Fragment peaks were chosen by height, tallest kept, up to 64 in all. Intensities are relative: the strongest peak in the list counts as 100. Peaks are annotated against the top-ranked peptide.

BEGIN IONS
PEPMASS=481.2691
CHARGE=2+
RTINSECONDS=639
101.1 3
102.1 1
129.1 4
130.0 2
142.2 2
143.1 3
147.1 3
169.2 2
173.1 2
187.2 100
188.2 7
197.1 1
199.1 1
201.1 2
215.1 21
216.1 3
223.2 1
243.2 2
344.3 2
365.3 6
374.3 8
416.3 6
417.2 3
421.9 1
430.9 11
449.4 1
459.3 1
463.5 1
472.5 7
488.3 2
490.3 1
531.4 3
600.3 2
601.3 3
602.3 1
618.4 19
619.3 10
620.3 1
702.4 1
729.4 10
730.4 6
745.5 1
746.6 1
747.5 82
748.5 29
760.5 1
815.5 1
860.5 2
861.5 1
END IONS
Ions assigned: 129.1 = y1-H2O | 147.1 = y1 | 187.2 = a2 | 215.1 = b2 | 344.3 = b3 | 365.3 = y6-H2O^2 | 374.3 = y6^2 | 416.3 = y3 | 430.9 = y7^2 | 472.5 = parent-H2O^2 | 531.4 = y4 | 601.3 = y5-NH3 | 602.3 = y5-NH3 isotope | 618.4 = y5 | 619.3 = y5 isotope | 729.4 = y6-H2O | 747.5 = y6 | 748.5 = y6 isotope | 860.5 = y7 | 861.5 = y7 isotope
Matches: {"TIESDRLK": 0.99}
Precursor error: -0.4 ppm
Intensity explained: 86%
Cleavages seen: 6 of 7
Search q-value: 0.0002
From protein: Farnesyl diphosphate synthase (Ccel_1902, B8I3A7)
Protein positions: 167-174
Neutral mass: 960.524 Da
Order not shown by the fragments: R6-L7

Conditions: A four-species synthetic wetland community (cellulolytic fermenter, sulfate reducer, hydrogenotrophic and acetoclastic methanogens) was grown on cellulose for 7 days, with or without daily sulfate addition, to study cross-feeding and the response to sulfate intrusion. Conditions of this sample: organism: Ruminiclostridium cellulolyticum + Desulfovibrio vulgaris + Methanospirillum hungatei + Methanosaeta concilii; strain: H10 + Hildenborough + JF-1 + GP6; material: cells (quad-culture cell pellet); medium: modified VM medium with 10 g/L cellulose. Digestion was done with trypsin. These are HCD spectra acquired on LTQ Orbitrap Elite. Expect fragment mass errors of up to 0.5 m/z.